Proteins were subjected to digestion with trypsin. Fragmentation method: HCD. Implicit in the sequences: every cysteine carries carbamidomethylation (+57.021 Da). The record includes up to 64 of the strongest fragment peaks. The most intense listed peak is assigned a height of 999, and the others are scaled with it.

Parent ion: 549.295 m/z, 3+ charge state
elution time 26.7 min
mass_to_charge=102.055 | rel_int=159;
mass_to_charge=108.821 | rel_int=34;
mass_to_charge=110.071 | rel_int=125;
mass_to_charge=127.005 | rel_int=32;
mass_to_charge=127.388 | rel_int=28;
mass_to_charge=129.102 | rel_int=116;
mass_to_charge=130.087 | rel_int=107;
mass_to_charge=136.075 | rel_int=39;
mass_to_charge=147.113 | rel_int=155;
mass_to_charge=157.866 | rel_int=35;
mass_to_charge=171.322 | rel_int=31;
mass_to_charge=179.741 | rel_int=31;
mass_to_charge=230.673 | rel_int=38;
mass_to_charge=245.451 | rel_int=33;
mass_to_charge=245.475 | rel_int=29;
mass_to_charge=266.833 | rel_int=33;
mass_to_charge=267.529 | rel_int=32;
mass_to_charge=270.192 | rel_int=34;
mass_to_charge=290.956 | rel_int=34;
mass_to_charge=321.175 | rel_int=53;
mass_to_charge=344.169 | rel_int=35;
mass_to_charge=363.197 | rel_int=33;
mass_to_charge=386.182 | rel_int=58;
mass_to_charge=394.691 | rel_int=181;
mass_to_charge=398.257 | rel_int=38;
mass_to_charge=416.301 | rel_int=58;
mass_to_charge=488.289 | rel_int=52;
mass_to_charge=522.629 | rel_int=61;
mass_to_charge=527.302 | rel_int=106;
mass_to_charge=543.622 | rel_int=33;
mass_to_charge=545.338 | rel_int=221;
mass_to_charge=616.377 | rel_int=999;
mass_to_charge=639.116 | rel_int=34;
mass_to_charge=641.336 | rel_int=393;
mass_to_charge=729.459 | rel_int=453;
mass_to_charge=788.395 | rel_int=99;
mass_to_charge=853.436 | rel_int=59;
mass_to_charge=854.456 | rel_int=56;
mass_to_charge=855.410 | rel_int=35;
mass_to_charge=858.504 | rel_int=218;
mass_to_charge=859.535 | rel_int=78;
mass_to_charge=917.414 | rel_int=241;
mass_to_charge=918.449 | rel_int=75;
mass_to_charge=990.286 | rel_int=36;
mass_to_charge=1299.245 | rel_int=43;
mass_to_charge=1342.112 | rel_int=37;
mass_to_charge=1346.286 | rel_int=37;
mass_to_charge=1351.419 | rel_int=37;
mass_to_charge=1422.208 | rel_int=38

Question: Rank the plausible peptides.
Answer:
#1 LRQENM[Oxidation]ELAERLK, probability 99%

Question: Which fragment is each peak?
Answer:
102.06 → Imm-E
129.10 → y1-H2O
130.09 → y1-NH3
147.11 → y1
270.19 → b2
321.18 → b5²⁺
386.18 → b6-NH3²⁺
394.69 → b6²⁺
398.26 → b3
416.30 → y3
527.30 → b4
543.62 → parent-NH3³⁺
545.34 → y4
616.38 → y5
641.34 → b5
729.46 → y6
858.50 → y7
917.41 → b7

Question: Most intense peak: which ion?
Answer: Ion y5 is the peak at m/z 616.377: the last 5 residues (AERLK), charge 1+.

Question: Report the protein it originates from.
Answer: Alpha-taxilin (TXLNA, P40222), residues 298 to 310.